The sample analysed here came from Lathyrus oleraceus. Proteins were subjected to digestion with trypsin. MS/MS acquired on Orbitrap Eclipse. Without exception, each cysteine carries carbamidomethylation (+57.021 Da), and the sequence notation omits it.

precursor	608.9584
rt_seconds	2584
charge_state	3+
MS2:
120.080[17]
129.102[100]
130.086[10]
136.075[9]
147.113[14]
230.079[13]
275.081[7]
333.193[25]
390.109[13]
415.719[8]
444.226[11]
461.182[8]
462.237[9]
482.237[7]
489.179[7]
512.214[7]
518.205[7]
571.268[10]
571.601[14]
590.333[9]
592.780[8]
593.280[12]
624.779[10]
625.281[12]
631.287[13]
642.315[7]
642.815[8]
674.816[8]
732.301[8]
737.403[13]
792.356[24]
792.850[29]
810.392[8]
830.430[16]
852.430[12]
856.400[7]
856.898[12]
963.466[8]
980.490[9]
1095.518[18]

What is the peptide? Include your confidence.
- IKGGCDVDQDFKEWK (0.99)

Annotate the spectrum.
immonium F (120.08), y1-H2O (129.10), y1-NH3 (130.09), y1 (147.11), internal GGC (275.08), y2 (333.19), internal GGCD (390.11), y3-H2O (444.23), y3 (462.24), y7-NH3²⁺ (482.24), y14³⁺ (571.27), y14³⁺ 13C (571.60), y4 (590.33), b6 (631.29), y5 (737.40), y6 (852.43), y14²⁺ (856.40), y14²⁺ 13C (856.90), y7-NH3 (963.47), y7 (980.49), y8 (1095.52)